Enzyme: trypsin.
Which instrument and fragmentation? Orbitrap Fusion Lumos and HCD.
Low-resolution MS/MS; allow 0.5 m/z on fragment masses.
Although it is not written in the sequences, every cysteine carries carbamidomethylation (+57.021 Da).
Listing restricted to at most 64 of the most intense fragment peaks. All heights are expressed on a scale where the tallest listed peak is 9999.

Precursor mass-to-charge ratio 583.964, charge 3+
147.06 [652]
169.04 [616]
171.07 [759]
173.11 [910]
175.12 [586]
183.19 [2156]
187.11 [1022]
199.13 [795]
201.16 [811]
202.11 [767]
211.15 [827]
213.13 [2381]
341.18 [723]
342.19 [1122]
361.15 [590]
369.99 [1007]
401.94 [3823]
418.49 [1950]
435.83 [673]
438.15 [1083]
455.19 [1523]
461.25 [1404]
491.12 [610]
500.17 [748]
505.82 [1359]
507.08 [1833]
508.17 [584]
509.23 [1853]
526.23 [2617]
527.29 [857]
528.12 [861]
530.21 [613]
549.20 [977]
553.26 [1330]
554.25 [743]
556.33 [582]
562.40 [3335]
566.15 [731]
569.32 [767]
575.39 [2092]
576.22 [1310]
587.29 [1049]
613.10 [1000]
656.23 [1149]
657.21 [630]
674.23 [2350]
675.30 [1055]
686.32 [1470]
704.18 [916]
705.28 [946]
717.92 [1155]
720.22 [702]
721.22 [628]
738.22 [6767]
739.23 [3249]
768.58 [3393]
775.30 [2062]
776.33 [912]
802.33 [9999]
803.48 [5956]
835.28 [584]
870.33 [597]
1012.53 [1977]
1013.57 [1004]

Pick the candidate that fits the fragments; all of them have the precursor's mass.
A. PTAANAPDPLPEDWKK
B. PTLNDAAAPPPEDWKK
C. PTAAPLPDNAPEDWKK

Chosen: A (PTAANAPDPLPEDWKK). Looking at matched b and y ions, we get 16 for A, 10 for B and 11 for C.

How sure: 0.99
Explained peaks: 147.06 [y1] | 171.07 [a2] | 199.13 [b2] | 341.18 [b4] | 369.99 [b8^2] | 401.94 [y6^2] | 418.49 [b9^2] | 438.15 [b5-17] | 455.19 [b5] | 461.25 [y3] | 507.08 [y8^2] | 509.23 [b6-17] | 526.23 [b6] | 527.29 [b6 iso1] | 613.10 [y10^2] | 705.28 [y5] | 720.22 [b8-18] | 738.22 [b8 or b14^2] | 802.33 [y6] | 803.48 [y6 iso1] | 835.28 [b9] | 1012.53 [y8] | 1013.57 [y8 iso1]